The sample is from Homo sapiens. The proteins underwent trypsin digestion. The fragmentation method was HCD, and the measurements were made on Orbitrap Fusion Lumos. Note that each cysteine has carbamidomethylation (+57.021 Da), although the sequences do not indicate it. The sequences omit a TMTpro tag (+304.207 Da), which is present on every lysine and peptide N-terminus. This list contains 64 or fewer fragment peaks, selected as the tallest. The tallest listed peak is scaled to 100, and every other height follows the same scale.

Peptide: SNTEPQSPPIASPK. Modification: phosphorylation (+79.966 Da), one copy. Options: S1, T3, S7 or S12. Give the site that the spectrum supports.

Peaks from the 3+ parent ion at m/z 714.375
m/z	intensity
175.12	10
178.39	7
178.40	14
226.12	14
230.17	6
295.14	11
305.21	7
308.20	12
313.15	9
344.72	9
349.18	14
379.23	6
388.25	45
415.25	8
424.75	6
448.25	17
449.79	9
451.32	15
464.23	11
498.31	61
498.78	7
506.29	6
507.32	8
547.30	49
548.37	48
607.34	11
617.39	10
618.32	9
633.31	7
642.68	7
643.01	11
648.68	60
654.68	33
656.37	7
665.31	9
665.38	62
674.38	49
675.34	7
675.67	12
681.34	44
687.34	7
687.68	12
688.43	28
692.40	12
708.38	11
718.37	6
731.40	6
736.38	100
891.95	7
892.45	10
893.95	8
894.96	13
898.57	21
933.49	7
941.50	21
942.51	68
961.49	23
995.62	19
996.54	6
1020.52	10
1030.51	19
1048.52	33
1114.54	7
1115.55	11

SNTEPQSPPIAS(+79.97)PK, modified at S12. For y6²⁺ at 498.78, y7²⁺ at 547.30 and b7 at 1048.52, S12 gives a match and placement on S7 gives none. S12 accounts for y7²⁺ at 547.30, b4 at 736.38 and b7 at 1048.52, which T3 cannot do. There is a fit between y7²⁺ at 547.30, b4 at 736.38 and b7 at 1048.52 and S12, and none between y7²⁺ at 547.30, b4 at 736.38 and b7 at 1048.52 and S1.

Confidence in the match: 0.99
Ions assigned:
| m/z | ion |
|---|---|
| 226.12 | PQ internal |
| 295.14 | PQS-H2O internal |
| 305.21 | intact tag |
| 308.20 | PPI internal |
| 313.15 | PQS internal |
| 344.72 | y4-H3PO4²⁺ |
| 349.18 | y3-H2O²⁺ |
| 379.23 | PPIA internal |
| 449.79 | y6-H3PO4²⁺ |
| 451.32 | y1 |
| 498.31 | y7-H3PO4²⁺ |
| 498.78 | y6²⁺ |
| 506.29 | b2 |
| 547.30 | y7²⁺ |
| 548.37 | y2 |
| 607.34 | b3 |
| 617.39 | y3-H3PO4 |
| 688.43 | y4-H3PO4 |
| 708.38 | a4 |
| 718.37 | b4-H2O |
| 736.38 | b4 |
| 898.57 | y6-H3PO4 |
| 933.49 | a6 |
| 961.49 | b6 |
| 995.62 | y7-H3PO4 |
| 996.54 | y6 |
| 1020.52 | a7 |
| 1030.51 | b7-H2O |
| 1048.52 | b7 |